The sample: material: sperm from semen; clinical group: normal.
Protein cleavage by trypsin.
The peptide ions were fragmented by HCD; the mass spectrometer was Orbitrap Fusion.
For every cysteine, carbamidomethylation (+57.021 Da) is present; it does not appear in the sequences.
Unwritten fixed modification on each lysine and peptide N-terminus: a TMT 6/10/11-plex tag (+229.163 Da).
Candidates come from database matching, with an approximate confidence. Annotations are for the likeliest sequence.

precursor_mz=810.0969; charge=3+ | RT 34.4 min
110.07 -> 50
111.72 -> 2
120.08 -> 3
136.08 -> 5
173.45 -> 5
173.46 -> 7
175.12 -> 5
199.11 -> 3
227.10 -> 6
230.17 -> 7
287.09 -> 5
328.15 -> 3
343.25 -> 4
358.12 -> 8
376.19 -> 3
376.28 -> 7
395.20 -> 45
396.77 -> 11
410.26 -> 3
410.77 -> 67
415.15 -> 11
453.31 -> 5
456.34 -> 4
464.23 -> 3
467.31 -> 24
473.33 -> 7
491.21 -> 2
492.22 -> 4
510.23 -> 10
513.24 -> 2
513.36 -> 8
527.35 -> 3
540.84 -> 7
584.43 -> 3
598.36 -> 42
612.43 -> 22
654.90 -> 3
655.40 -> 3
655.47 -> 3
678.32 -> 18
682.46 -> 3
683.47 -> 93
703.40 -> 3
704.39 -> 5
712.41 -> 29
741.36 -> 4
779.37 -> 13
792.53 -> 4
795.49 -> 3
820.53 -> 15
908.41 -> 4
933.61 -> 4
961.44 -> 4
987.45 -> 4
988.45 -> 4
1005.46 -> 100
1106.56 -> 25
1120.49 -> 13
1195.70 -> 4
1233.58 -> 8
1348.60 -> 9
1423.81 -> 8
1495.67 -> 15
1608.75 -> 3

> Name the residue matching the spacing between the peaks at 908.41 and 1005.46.
The residue matching the gap of 97.05 is proline (P), residue mass 97.05.

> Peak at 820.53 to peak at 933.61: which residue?
The match is leucine or isoleucine (L/I): gap 113.08, residue mass 113.08.

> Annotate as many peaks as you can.
175.12 (y1), 395.20 (y3), 510.23 (y4), 678.32 (y6), 779.37 (y7), 908.41 (y8), 1005.46 (y9), 1120.49 (y10), 1233.58 (y11), 1348.60 (y12), 1495.67 (y13), 1608.75 (y14), 343.25 (b1), 456.34 (b2), 513.36 (b3), 612.43 (b4), 683.47 (b5), 820.53 (b6), 410.77 (b6^2+), 933.61 (b7), 467.31 (b7^2+), 540.84 (b8^2+), 1195.70 (b9), 598.36 (b9^2+), 654.90 (b10^2+), 1423.81 (b11), 712.41 (b11^2+), 492.22 (y4-H2O), 987.45 (y9-H2O), 703.40 (b11-H2O^2+), 584.43 (a4), 655.47 (a5), 792.53 (a6), 199.11 (internal-TP), 227.10 (internal-PE), 328.15 (internal-PET), 376.19 (internal-LFD), 491.21 (internal-FDLD), 513.24 (internal-HLFD), 110.07 (H immonium), 120.08 (F immonium), 136.08 (Y immonium), 230.17 (whole tag), 655.40 (b10^2+ M+1), 988.45 (y9-H2O M+1)

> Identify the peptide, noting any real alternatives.
LLGVAHLFDLDPETPAN[+0.9840]GYR (secure, 99%)

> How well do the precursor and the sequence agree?
A theoretical m/z of 810.0952 puts the error at +2.1 ppm.

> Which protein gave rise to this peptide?
Hormone-sensitive lipase (LIPE, Q05469), residues 355 to 374.

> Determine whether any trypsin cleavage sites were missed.
Zero.